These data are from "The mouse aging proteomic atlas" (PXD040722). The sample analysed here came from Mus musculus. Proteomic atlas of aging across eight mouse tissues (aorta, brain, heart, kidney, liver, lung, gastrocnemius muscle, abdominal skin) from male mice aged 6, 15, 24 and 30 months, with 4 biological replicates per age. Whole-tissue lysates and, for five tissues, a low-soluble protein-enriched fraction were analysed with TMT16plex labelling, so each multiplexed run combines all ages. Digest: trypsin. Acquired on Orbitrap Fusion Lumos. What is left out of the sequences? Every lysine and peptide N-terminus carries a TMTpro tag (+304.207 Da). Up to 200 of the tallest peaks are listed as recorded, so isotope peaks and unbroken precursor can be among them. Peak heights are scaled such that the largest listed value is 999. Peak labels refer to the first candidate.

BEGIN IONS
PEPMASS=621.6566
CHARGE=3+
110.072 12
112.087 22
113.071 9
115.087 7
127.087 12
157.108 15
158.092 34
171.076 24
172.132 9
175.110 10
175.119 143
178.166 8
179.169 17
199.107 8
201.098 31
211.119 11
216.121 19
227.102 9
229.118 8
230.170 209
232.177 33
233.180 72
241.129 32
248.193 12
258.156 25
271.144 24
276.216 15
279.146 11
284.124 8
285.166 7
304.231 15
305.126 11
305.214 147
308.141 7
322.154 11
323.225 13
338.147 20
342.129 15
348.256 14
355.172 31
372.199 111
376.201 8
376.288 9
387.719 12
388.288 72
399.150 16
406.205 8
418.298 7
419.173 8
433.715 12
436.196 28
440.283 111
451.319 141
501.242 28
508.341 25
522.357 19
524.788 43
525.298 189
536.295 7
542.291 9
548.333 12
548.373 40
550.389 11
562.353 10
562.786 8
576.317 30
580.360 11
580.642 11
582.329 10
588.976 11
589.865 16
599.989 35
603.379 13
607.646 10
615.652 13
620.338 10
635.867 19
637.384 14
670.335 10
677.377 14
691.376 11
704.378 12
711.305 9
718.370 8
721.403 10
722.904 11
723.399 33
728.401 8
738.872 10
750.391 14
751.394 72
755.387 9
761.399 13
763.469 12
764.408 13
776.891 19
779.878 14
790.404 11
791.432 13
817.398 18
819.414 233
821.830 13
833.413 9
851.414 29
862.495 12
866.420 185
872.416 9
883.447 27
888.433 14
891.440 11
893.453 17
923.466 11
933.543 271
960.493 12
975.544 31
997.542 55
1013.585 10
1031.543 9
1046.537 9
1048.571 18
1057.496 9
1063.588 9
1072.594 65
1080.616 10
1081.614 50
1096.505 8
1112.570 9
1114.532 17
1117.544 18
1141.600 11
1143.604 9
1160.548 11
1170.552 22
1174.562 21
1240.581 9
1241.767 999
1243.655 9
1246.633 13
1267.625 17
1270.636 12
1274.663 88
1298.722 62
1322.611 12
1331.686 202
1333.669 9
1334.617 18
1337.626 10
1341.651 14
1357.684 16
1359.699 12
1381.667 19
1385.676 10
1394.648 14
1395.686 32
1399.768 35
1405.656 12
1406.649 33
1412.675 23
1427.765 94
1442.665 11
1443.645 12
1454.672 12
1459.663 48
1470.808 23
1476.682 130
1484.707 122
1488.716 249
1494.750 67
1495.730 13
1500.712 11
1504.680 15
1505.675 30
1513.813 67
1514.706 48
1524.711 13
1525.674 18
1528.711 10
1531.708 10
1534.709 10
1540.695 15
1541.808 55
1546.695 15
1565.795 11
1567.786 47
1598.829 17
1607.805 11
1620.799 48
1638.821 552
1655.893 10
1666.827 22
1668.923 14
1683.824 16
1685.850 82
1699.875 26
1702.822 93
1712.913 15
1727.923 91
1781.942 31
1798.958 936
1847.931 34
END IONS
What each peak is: 175.119 y1; 322.154 y2; 436.196 y3; 997.542 y5; 1112.570 y6; 1395.686 y9; 525.298 b2; 751.394 b4; 866.420 b5; 1298.722 b6; 1427.765 b7; 1541.808 b8; 157.108 y1-18; 158.092 y1-17; 258.156 y2-64; 305.126 y2-17; 372.199 y3-64; 419.173 y3-17; 501.242 y4-64; 933.543 y5-64; 1048.571 y6-64; 1274.663 y8-64; 1331.686 y9-64; 440.283 a1; 723.399 a4; 1399.768 a7; 1513.813 a8; 615.652 p-18(3+); 112.087 imm. R-17; 305.214 intact tag
Assignment: YGPEDKENM(ox)R, probability 0.90
Bond coverage: 8 of 9
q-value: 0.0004
Protein's organism: Mus musculus